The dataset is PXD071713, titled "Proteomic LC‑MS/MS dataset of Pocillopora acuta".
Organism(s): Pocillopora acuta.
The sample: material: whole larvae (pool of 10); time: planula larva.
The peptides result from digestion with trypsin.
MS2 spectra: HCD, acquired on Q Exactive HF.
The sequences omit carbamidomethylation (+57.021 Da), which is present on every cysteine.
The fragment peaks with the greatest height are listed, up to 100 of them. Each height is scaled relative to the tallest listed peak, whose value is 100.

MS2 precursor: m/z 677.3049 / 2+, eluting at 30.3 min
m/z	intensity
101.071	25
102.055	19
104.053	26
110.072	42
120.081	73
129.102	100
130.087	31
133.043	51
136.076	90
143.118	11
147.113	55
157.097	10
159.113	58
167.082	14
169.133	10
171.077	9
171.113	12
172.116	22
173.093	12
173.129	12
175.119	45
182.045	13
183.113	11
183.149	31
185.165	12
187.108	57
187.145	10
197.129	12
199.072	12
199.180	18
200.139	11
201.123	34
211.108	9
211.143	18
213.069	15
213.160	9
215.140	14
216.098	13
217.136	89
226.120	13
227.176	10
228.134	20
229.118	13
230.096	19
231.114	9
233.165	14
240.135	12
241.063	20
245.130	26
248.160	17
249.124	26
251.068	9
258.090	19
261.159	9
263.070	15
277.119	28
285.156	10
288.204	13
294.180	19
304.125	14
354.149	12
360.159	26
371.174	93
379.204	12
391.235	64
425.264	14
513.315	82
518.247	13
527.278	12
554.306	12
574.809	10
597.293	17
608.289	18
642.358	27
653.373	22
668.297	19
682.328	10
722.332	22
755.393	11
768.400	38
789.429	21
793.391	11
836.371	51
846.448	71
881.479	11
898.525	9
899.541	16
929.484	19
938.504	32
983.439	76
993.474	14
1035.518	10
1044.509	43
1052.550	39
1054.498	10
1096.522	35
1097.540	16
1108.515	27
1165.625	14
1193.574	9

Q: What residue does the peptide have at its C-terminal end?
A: K, lysine.

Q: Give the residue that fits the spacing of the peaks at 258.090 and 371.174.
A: The peaks are 113.084 apart, matching leucine or isoleucine (L/I) with residue mass 113.084.

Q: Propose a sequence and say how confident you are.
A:
- CPLFNNGCPFK 99%

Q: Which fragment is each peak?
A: F immonium = 120.081; y1-H2O = 129.102; y1-NH3 = 130.087; a1 = 133.043; y1 = 147.113; a2 = 230.096; b2 = 258.090; y2 = 294.180; b3 = 371.174; y3 = 391.235; b4 = 518.247; y10++ = 597.293; y5 = 608.289; precursor-H2O++ = 668.297; y6 = 722.332; y7 = 836.371; y8 = 983.439; y9 = 1096.522; y10 = 1193.574
Probably co-isolated: SVLNGLDVEHIR/2 at m/z 676.37, with y1 = 175.119; b2 = 187.108; y2 = 288.204; y3 = 425.264; y4 = 554.306; y5 = 653.373; y6 = 768.400; y7 = 881.479; y8 = 938.504; y9 = 1052.550; y10 = 1165.625